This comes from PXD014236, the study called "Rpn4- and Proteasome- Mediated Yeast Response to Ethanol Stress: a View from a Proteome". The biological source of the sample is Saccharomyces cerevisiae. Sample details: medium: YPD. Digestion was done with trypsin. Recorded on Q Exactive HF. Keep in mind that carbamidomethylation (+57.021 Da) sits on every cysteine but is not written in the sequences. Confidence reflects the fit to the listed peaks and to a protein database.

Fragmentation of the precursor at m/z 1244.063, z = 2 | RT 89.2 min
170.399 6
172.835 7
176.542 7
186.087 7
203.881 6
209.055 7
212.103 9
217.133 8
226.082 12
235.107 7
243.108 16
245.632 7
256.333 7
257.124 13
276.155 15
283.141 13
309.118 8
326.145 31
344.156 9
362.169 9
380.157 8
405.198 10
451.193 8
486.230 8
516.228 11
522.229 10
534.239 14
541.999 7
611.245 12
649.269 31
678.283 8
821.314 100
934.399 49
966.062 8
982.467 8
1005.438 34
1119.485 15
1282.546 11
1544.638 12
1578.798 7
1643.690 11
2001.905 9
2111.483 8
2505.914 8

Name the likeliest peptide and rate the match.
1. AANQTASSIVDFYNAIGDDEEEK (prob. 99%)

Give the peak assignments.
mz,ion
821.314,y7
934.399,y8
1005.438,y9
649.269,y5
326.145,internal NQT-H2O
243.108,internal NQ
1119.485,y10
276.155,y2
534.239,y4
257.124,b3
1544.638,y13
516.228,y4-H2O
1282.546,y11
1643.690,y14
405.198,y3
2001.905,y18
362.169,internal VDF
344.156,internal NQT
486.230,b5
186.087,internal AN

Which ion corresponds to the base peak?
m/z 821.314 = y7; the last 7 residues (GDDEEEK), charge 1+.

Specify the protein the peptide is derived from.
High mobility group protein 1 (HMO1, Q03973), residues 26 to 48.

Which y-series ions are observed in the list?
y2, y3, y4, y5, y7, y8, y9, y10, y11, y13, y14 and y18.